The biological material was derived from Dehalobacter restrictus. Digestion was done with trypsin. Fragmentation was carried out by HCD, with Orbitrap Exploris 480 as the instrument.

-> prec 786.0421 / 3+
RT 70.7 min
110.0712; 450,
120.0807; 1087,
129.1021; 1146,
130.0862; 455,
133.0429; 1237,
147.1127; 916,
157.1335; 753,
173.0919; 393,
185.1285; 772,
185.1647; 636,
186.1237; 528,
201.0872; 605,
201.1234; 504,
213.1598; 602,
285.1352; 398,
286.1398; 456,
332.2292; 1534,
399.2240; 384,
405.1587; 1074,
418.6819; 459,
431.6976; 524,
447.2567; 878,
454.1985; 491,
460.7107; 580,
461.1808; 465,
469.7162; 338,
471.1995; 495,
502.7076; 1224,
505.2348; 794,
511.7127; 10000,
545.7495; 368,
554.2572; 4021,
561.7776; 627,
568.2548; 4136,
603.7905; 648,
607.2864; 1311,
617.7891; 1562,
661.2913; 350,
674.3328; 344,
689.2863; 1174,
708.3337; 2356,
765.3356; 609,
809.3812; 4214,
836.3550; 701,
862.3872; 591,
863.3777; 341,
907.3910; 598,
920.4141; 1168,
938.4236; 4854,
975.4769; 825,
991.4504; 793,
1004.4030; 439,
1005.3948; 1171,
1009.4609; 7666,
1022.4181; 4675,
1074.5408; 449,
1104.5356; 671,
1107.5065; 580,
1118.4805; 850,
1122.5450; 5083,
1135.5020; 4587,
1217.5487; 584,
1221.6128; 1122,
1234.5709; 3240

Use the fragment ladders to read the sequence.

Since the precursor at m/z 786.0421 has charge 3+, its neutral mass is 2355.104 Da.

y series from the C-terminal end, starting value H2O + H+ (19.018):
y1 147.1127: +128.0949 = K
y3 332.2292: +185.1165 = perhaps G + K (order unknown)
y4 447.2567: +115.0275 = D
y5 607.2864: +160.0297 = C(+57.02)
y6 708.3337: +101.0473 = T
y7 809.3812: +101.0475 = T
y8 938.4236: +129.0424 = E
y9 1009.4609: +71.0373 = A
y10 1122.5450: +113.0841 = L/I
y11 1221.6128: +99.0678 = V
From the end of the y ladder to the whole peptide (MH+): 1134.50 = an open gap

b ladder as read from the N-terminus, with a proton (1.007) as the base:
b 405.1587: +404.1514 = an open gap
b 689.2863: +284.1276 = perhaps F + H (order unknown)
b 836.3550: +147.0687 = F
b 907.3910: +71.0360 = A
b 1022.4181: +115.0271 = D
b 1135.5020: +113.0839 = L/I
b 1234.5709: +99.0689 = V

Result: (404.1514 Da)(284.1276 Da)FADLVLAETTC(cam)D(185.1165 Da)K, incomplete where a mass is shown. Leu and Ile weigh the same, so both are written L.

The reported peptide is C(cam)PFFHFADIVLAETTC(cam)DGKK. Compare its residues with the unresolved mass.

404.1514 Da is C(cam)PF, whose residues add up to 404.152.
284.1276 Da is FH, whose residues add up to 284.127.
185.1165 Da is GK, whose residues add up to 185.116.
The peptide's calculated mass is 2355.103 Da.

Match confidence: high, 99%
Peak assignments: 110.0712 [imm. H], 120.0807 [imm. F], 129.1021 [y_1-H2O], 130.0862 [y_1-NH3], 133.0429 [a_1], 147.1127 [y_1], 157.1335 [int. LA-CO], 173.0919 [int. AE-CO], 185.1285 [int. LA], 185.1647 [int. IV-CO], 186.1237 [int. GK], 201.0872 [int. AE], 213.1598 [int. IV], 285.1352 [int. FH], 332.2292 [y_3], 399.2240 [int. ADIV], 405.1587 [b_3], 418.6819 [b_6 2+], 447.2567 [y_4], 454.1985 [b_7 2+], 460.7107 [y_8-H2O 2+], 461.1808 [int. C(cam)DGK], 469.7162 [y_8 2+], 471.1995 [int. HFAD], 502.7076 [b_8-H2O 2+], 505.2348 [y_9 2+], 511.7127 [b_8 2+], 561.7776 [y_10 2+], 568.2548 [b_9 2+], 607.2864 [y_5], 617.7891 [b_10 2+], 661.2913 [a_5], 674.3328 [b_11 2+], 689.2863 [b_5], 708.3337 [y_6], 809.3812 [y_7], 836.3550 [b_6], 907.3910 [b_7], 920.4141 [y_8-H2O], 938.4236 [y_8], 991.4504 [y_9-H2O], 1004.4030 [b_8-H2O], 1009.4609 [y_9], 1022.4181 [b_8], 1104.5356 [y_10-H2O], 1107.5065 [a_9], 1122.5450 [y_10], 1135.5020 [b_9], 1221.6128 [y_11], 1234.5709 [b_10]